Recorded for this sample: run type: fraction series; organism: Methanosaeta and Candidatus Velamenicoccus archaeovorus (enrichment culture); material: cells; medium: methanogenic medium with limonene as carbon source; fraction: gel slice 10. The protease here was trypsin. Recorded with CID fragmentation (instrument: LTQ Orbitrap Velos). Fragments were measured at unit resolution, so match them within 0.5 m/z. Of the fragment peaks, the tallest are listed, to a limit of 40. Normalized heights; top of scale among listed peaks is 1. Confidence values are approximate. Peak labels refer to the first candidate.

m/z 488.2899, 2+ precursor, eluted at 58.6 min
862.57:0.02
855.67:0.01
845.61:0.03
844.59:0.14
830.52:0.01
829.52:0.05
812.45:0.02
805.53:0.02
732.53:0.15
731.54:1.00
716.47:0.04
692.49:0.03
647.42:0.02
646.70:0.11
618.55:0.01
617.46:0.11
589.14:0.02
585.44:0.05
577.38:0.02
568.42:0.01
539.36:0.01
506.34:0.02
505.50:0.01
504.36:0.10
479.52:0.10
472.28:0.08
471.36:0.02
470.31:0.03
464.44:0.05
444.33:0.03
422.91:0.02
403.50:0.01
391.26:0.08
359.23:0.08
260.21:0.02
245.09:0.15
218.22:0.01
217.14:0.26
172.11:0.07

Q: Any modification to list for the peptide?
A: No modifications to list.

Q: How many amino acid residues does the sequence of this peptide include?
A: Number of residues: 8.

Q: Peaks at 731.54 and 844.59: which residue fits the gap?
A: The spacing comes out at 113.05. That corresponds to leucine or isoleucine (L/I), residue mass 113.08.

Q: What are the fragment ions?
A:
- a2, 217.14
- b2, 245.09
- y2, 260.21
- b3, 359.23
- y3, 391.26
- a4, 444.33
- b4, 472.28
- prec-H2O++, 479.52
- y4, 504.36
- y4 13C, 505.50
- b5, 585.44
- y5, 617.46
- y5 13C, 618.55
- b6, 716.47
- y6, 731.54
- y6 13C, 732.53
- b7, 829.52
- b7 13C, 830.52
- y7, 844.59
- y7 13C, 845.61

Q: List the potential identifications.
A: MINILMIK
Assignment confidence: secure, 99%

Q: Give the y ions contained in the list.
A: y2, y3, y4, y5, y6 and y7.

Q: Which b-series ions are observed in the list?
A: b2, b3, b4, b5, b6 and b7.

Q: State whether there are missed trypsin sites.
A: Missed sites: 0.